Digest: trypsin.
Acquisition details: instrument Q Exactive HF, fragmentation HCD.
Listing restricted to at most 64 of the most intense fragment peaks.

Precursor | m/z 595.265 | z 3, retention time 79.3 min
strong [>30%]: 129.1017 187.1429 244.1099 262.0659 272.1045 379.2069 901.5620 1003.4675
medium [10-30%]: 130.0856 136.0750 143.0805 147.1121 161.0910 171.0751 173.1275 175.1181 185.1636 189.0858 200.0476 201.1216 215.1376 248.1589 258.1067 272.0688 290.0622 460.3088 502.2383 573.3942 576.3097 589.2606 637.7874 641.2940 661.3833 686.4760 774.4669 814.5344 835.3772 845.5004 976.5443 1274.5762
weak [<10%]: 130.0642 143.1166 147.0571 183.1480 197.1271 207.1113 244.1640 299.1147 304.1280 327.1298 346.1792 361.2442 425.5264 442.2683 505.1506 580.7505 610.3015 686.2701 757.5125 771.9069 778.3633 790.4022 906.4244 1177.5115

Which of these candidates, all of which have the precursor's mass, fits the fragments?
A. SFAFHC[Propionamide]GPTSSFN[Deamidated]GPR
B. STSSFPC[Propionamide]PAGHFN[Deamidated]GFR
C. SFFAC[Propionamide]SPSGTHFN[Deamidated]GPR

It's B: STSSFPC[Propionamide]PAGHFN[Deamidated]GFR.

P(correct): 98%
Ions assigned: 161.09 a2 | 171.08 b2-H2O | 175.12 y1 | 189.09 b2 | 258.11 b3-H2O | 379.21 y3 | 502.24 y9^2 | 580.75 y10-NH3^2 | 589.26 y10^2 | 637.79 y11^2 | 641.29 y5 | 778.36 y6 | 835.38 y7 | 906.42 y8 | 1003.47 y9 | 1177.51 y10 | 1274.58 y11